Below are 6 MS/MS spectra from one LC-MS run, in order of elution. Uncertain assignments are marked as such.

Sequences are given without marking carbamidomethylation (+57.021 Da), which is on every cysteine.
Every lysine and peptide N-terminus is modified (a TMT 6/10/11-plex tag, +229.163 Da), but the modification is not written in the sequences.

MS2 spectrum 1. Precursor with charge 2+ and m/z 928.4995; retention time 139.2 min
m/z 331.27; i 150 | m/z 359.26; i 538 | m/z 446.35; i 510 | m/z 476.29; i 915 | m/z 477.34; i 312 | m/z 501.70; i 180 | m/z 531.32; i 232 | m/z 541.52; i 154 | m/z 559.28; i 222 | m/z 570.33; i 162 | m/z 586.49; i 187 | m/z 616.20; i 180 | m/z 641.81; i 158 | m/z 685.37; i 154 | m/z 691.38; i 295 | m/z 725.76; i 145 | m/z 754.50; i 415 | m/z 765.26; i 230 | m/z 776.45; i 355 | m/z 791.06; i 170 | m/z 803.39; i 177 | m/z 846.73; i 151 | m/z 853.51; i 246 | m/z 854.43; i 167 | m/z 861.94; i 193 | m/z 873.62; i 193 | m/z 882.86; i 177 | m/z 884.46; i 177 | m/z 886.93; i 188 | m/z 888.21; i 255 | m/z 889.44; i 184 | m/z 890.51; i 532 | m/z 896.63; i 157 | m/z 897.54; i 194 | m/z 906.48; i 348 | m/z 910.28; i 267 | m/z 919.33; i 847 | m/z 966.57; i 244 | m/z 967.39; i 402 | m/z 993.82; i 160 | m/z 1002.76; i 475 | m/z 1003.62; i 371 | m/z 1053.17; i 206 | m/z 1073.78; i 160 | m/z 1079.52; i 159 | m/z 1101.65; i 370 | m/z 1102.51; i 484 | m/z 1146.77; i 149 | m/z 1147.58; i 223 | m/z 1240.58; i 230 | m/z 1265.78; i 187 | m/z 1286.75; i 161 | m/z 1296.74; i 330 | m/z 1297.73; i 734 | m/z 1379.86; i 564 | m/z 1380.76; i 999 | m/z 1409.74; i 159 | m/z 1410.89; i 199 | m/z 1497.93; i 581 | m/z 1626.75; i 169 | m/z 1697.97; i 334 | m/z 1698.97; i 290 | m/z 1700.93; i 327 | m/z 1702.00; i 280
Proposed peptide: ESIGCILVYDITSR as its M+1 isotope 99%
Chemical formula: C78[13C]4H136N19[15N]O26S
Observed mass: 1854.984 Da (M+1 peak)
Fragment annotation: {"a1": 331.27, "b1": 359.26, "b2": 446.35, "y4": 476.29, "y4+i": 477.34, "a3": 531.32, "b3-18": 541.52, "b3": 559.28, "y6": 754.50, "b5": 776.45, "y7": 853.51, "y7+i": 854.43, "precursor-18^2": 919.33, "y8": 966.57, "b7": 1002.76, "b7+i": 1003.62, "b8": 1101.65, "y11": 1296.74, "b10": 1379.86, "y12": 1409.74}

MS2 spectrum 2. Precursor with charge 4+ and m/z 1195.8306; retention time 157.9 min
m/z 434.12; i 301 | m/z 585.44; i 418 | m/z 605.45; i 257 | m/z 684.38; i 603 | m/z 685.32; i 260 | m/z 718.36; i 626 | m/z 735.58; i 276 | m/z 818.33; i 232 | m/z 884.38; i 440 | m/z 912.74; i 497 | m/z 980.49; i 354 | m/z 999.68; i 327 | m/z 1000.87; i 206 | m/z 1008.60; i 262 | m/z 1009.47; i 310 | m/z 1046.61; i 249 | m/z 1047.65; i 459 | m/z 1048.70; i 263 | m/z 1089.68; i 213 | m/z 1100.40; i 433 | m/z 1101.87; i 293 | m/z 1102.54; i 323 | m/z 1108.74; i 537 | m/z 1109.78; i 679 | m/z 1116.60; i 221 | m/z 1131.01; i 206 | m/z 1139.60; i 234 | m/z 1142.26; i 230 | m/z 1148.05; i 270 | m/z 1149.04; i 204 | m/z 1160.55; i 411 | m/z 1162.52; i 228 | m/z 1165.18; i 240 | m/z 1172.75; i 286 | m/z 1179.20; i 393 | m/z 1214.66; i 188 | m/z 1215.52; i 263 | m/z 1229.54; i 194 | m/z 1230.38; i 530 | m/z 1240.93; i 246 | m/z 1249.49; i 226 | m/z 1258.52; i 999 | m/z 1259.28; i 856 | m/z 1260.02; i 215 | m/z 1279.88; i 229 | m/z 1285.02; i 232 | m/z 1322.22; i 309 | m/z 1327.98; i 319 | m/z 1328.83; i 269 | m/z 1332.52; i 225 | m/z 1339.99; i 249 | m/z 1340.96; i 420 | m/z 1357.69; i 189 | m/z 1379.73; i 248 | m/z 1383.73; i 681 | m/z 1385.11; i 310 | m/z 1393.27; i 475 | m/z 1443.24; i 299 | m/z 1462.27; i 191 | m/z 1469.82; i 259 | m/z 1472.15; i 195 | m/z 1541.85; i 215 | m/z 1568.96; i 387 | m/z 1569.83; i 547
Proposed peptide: NQLVSLSEQQLVDCATSYGNEGCNGGLM[Oxidation]TEGIQYVIDNK as its M+1 isotope 80% or NQLVSLSEQQLVDCATSYGNEGCN[Deamidated]GGLM[Oxidation]TEGIQYVIDNK 5%
Observed mass: 4779.293 Da (M+1 peak)
Fragment annotation, taking the likeliest candidate: {"b3": 585.44, "y3": 605.45, "b4": 684.38, "b4+i": 685.32, "y4": 718.36, "b11^2": 735.58, "b6": 884.38, "y6": 980.49, "b16^2": 1008.60, "b8": 1100.40, "y7": 1108.74, "b19^2": 1162.52, "y20^2": 1229.54, "b11": 1469.82, "b12": 1568.96}

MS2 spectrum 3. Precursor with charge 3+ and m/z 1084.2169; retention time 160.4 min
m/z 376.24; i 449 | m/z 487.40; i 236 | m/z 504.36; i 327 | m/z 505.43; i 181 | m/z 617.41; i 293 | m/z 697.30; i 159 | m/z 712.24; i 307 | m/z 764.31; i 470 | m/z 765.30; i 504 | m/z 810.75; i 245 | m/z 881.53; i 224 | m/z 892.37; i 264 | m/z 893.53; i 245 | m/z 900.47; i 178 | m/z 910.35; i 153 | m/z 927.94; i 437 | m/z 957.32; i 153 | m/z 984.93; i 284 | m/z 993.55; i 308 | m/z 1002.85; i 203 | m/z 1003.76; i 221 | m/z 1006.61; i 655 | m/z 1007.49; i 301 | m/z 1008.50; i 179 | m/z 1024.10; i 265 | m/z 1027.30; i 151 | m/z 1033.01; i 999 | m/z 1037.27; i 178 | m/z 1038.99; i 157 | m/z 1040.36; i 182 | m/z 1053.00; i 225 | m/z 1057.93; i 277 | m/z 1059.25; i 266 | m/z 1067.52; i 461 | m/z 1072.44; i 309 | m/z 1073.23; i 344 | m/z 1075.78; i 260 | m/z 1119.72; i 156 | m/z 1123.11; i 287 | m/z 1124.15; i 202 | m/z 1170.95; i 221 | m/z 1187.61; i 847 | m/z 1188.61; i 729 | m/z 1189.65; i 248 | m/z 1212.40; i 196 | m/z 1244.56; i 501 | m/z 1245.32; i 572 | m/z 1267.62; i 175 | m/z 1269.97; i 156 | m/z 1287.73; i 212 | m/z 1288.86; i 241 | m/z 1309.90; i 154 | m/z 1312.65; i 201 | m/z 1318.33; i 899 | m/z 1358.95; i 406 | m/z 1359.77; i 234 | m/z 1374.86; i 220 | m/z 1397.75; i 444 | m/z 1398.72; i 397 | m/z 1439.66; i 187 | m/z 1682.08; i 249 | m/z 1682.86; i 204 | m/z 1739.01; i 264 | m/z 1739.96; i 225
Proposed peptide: GFYDTSGETPITNDQEFLNQFLQK 99%
Chemical formula: C141[13C]8H222N32[15N]2O47
Observed mass: 3249.629 Da
Fragment annotation: {"y1": 376.24, "y2-17": 487.40, "y2": 504.36, "y3": 617.41, "b4": 712.24, "y4": 764.31, "y5": 892.37, "b6": 900.47, "y13^2": 927.94, "b7": 957.32, "y6": 1006.61, "y6+i": 1007.49, "y15^2": 1033.01, "y7": 1119.72, "b18^2": 1123.11, "b19-18^2": 1170.95, "b9": 1187.61, "b9+i": 1188.61, "b20^2": 1244.56, "y20^2": 1269.97, "b11": 1397.75, "b11+i": 1398.72}

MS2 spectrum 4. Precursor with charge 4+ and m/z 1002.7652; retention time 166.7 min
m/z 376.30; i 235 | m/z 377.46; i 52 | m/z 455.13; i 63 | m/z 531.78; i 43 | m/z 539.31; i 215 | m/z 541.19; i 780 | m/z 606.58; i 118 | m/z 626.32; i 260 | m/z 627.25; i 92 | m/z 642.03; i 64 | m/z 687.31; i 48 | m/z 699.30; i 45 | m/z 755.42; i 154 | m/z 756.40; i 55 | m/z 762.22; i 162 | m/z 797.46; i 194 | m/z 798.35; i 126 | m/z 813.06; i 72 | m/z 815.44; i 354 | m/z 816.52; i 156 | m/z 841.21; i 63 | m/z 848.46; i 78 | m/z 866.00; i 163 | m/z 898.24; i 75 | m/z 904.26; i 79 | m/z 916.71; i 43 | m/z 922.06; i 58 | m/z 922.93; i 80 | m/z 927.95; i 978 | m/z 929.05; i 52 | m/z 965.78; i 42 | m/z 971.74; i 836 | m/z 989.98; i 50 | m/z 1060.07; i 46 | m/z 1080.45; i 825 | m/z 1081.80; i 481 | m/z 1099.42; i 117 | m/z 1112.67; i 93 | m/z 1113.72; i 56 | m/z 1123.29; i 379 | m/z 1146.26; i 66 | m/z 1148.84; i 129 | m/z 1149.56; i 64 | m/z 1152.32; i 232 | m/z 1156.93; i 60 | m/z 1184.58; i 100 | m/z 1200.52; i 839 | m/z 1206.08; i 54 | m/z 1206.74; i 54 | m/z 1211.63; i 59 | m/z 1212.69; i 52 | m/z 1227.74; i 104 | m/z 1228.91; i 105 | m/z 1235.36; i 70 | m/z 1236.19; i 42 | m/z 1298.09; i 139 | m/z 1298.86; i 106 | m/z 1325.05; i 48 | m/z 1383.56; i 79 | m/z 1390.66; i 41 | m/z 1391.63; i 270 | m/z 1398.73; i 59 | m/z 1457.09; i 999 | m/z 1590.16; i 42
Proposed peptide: AQADTVPSLDPVVASCDQLVANIDAM[Oxidation]PDLESYK as its M+1 isotope 65% or AQ[Deamidated]ADTVPSLDPVVASCDQLVANIDAM[Oxidation]PDLESYK 10% or AQADTVPSLDPVVASCDQ[Deamidated]LVANIDAM[Oxidation]PDLESYK 5% or AQADTVPSLDPVVASCDQLVAN[Deamidated]IDAM[Oxidation]PDLESYK 5%
A deamidated peptide is hard to tell from a heavier isotope of the unmodified one.
Observed mass: 4007.032 Da (M+1 peak)
Fragment annotation, taking the likeliest candidate: {"y1": 376.30, "y1+i": 377.46, "y2": 539.31, "y7^2": 541.19, "y3": 626.32, "y3+i": 627.25, "b5-17": 699.30, "y4": 755.42, "y4+i": 756.40, "b6-18": 797.46, "b6-18+i": 798.35, "b6": 815.44, "b6+i": 816.52, "y7": 1080.45, "b19^2": 1099.42, "b9": 1112.67, "b9+i": 1113.72, "b20^2": 1148.84, "b21^2": 1184.58, "y8 or b10": 1227.74, "b23^2": 1298.09}

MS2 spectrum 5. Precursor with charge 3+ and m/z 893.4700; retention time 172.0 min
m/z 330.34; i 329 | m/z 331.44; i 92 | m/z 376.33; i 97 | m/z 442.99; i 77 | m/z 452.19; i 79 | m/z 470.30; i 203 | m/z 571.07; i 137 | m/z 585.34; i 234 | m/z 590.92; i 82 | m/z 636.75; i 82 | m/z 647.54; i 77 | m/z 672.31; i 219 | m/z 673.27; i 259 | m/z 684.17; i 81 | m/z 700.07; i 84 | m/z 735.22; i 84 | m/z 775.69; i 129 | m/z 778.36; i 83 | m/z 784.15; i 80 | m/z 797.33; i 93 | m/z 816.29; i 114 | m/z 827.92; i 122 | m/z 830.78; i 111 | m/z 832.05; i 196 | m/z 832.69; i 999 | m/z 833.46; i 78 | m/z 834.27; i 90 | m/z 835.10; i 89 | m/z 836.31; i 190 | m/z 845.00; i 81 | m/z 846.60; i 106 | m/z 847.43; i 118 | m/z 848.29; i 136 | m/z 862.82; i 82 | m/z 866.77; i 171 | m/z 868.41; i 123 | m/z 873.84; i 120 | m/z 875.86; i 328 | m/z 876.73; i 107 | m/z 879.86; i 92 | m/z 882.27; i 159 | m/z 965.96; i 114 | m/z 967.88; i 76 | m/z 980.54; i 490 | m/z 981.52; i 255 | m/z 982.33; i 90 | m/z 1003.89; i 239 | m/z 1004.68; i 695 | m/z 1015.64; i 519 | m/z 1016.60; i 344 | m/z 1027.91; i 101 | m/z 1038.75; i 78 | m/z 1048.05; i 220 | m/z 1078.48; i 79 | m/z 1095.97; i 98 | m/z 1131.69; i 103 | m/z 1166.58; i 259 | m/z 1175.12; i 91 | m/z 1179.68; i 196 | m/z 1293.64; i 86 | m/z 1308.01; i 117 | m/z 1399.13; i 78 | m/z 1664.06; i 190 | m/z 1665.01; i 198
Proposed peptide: FQYQ[Deamidated]ALPSQEQLPFVSPSAPTL 45% or FQ[Deamidated]YQALPSQEQLPFVSPSAPTL 40%
The site of the modification is ambiguous.
Observed mass: 2677.388 Da
Fragment annotation, taking the likeliest candidate: {"y3": 330.34, "y5-18": 470.30, "y6": 585.34, "b9^2": 647.54, "y7": 672.31, "b4": 797.33, "b12^2": 832.69, "b5": 868.41, "y10": 1015.64, "y10+i": 1016.60, "b16-18^2": 1038.75, "b7": 1078.48, "b17^2": 1095.97, "b19^2": 1175.12, "b9": 1293.64, "b12": 1664.06, "b12+i": 1665.01}

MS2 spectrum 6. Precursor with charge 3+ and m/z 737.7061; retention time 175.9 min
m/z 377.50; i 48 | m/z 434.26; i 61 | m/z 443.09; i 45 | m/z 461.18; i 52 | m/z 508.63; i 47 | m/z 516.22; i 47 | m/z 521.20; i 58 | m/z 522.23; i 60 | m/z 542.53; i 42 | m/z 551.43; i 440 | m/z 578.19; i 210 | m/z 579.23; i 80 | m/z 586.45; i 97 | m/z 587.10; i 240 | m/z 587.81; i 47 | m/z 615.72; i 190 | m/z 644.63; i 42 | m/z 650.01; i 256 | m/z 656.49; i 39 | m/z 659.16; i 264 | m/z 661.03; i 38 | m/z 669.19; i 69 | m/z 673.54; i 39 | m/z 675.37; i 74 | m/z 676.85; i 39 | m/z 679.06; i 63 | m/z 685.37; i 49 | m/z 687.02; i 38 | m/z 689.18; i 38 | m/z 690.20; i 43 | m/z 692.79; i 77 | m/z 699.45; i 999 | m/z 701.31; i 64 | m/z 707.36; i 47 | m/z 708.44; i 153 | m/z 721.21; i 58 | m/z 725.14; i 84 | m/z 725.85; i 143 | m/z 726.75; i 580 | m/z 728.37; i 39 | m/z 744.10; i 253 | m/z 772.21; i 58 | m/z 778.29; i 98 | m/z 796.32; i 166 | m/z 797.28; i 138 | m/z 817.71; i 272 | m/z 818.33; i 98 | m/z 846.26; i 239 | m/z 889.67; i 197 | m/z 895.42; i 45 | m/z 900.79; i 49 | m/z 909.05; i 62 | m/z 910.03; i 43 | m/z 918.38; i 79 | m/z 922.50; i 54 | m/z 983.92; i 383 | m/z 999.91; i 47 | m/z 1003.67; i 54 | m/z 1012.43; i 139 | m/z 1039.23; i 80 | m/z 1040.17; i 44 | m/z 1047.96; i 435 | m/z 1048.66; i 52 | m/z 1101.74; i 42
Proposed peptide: IMANIEEAAGSVAFGSGMGAV 90%
Chemical formula: C92[13C]4H156N23[15N]O31S2
Observed mass: 2210.096 Da
Fragment annotation: {"y6": 521.20, "b8^2": 551.43, "y7": 578.19, "y7+i": 579.23, "b10^2": 615.72, "b4": 659.16, "b12-18^2": 699.45, "b12^2": 708.44, "y8": 725.14, "b13^2": 744.10, "b5": 772.21, "y9-18": 778.29, "y9": 796.32, "b14^2": 817.71, "b15^2": 846.26, "b16^2": 889.67, "y10": 895.42, "b18^2": 983.92, "b7-18 or b19^2": 1012.43, "y12": 1039.23, "y12+i": 1040.17, "b20^2": 1047.96}

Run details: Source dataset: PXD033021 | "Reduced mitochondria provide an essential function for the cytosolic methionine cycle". Species of origin: Paratrimastix pyriformis. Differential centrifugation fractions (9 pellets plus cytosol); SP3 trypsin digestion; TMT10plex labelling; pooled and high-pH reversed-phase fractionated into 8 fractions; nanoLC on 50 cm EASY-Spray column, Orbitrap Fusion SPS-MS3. Sample details: material: cells; tmt channels: differential centrifugation subcellular fractions (LOPIT). Peptides were produced with trypsin as the protease. The spectra come from Orbitrap Fusion, and fragmentation was by CID. The fragment scans are low resolution (about ±0.5 m/z).